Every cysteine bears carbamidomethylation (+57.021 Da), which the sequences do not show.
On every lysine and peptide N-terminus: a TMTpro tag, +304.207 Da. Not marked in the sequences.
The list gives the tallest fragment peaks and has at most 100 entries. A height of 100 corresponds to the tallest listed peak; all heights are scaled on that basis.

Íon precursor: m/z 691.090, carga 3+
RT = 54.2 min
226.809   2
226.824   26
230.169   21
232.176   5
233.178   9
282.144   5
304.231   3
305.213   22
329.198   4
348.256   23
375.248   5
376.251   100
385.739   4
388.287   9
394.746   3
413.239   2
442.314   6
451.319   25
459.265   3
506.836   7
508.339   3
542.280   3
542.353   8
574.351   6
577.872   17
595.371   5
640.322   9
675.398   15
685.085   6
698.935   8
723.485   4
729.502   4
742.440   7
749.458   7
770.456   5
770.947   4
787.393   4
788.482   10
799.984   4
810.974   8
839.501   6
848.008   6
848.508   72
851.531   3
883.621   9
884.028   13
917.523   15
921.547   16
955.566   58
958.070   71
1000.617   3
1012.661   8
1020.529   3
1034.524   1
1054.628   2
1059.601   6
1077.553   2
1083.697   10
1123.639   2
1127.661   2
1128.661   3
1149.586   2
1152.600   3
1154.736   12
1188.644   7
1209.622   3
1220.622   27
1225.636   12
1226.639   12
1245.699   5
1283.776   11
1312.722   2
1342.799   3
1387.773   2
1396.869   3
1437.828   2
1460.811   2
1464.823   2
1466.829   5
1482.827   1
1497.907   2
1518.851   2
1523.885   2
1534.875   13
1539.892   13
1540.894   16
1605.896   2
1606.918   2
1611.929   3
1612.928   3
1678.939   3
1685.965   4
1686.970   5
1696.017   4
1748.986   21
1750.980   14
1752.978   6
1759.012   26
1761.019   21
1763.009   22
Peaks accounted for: 451.319 -> y1+ +K | 883.621 -> y2+ +K | 442.314 -> y2++ | 1012.661 -> y3+ +E | 506.836 -> y3++ | 1083.697 -> y4+ +A | 542.353 -> y4++ | 1154.736 -> y5+ +A | 577.872 -> y5++ | 1283.776 -> y6+ +E | 1396.869 -> y7+ +L | 698.935 -> y7++ | 1497.907 -> y8+ +T | 749.458 -> y8++ | 799.984 -> y9++ +T | 1696.017 -> y10+ +P | 848.508 -> y10++ | 376.251 -> b1+ +A | 574.351 -> b3+ +PT | 675.398 -> b4+ +T | 788.482 -> b5+ +L | 917.523 -> b6+ +E | 1059.601 -> b8+ +AA | 1188.644 -> b9+ +E | 810.974 -> b10++ +K | 839.501 -> y10-H2O++ | 348.256 -> a1+ | 685.085 -> precursor-H2O+++ | 413.239 -> internal PTTL | 542.280 -> internal PTTLE | 305.213 -> whole tag
Peptide: APTTLEAAEKK (prob. 99%)
Modifications: only the fixed ones
Molecular formula: C74[13C]21H162N16[15N]6O27
Share of listed intensity explained: 43%
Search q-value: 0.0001
Taxon: Bdellovibrio bacteriovorus
Neutral mass: 2070.248 Da
Looks chimeric with: GYDFSGK/2 at m/z 691.38, with 508.339 -> y2+ | 595.371 -> y3+ | 640.322 -> b3+ | 742.440 -> y4+ | 787.393 -> b4+ | 1020.529 -> y6+

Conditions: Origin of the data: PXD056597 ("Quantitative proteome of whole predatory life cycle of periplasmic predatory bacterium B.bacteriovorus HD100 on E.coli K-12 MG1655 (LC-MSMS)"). The sample was taken from Bdellovibrio bacteriovorus HD100. Protease used: trypsin. Mass spectrometer used: Orbitrap Fusion Lumos.